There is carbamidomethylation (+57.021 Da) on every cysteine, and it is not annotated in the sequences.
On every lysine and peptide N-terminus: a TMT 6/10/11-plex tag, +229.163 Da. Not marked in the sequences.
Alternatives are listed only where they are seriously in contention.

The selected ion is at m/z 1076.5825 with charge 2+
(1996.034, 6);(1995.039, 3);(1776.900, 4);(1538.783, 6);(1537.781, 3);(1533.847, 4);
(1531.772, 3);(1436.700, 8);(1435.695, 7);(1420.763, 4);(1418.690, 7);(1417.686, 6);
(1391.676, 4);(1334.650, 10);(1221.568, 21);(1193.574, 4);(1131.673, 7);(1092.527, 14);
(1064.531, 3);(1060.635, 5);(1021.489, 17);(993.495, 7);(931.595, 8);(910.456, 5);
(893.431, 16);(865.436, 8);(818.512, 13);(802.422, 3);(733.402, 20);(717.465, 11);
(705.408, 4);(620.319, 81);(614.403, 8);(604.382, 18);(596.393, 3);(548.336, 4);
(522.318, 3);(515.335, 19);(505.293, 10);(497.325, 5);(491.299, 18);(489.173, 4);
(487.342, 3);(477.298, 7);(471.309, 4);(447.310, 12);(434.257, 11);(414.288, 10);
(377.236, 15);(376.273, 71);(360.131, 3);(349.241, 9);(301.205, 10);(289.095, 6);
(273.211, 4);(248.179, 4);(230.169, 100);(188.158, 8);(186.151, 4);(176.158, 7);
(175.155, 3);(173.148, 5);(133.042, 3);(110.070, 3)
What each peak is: 376.273 -> y_1 +K; 491.299 -> y_2 +D; 604.382 -> y_3 +I; 717.465 -> y_4 +I; 818.512 -> y_5 +T; 931.595 -> y_6 +L; 1060.635 -> y_7 +E; 1131.673 -> y_8 +A; 377.236 -> b_1 +F; 434.257 -> b_2 +G; 505.293 -> b_3 +A; 620.319 -> b_4 +D; 733.402 -> b_5 +I; 893.431 -> b_6 +C; 1021.489 -> b_7 +Q; 1092.527 -> b_8 +A; 1221.568 -> b_9 +E; 1334.650 -> b_10 +L; 1435.695 -> b_11 +T; 1776.900 -> b_14 +IID; 1417.686 -> b_11-H2O; 349.241 -> a_1; 477.298 -> a_3; 705.408 -> a_5; 865.436 -> a_6; 993.495 -> a_7; 1064.531 -> a_8; 1193.574 -> a_9; 289.095 -> int. CQ; 360.131 -> int. CQA; 489.173 -> int. CQAE; 133.042 -> imm. C(cam); 230.169 -> cleaved tag; 1418.690 -> b_11-H2O isotope; 1436.700 -> b_11 isotope
Leading candidate: FGADICQAELTIIDK
Confidence: 99%
Elemental formula: C90[13C]8H160N20[15N]2O29S
Theoretical neutral mass: 2151.1651 Da
Precursor mass error: -6.8 ppm
Matched intensity: 78%
Neutral mass: 2151.150 Da
Order taken from the database: none

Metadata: The proteins had been digested by trypsin. The spectra were recorded with HCD fragmentation.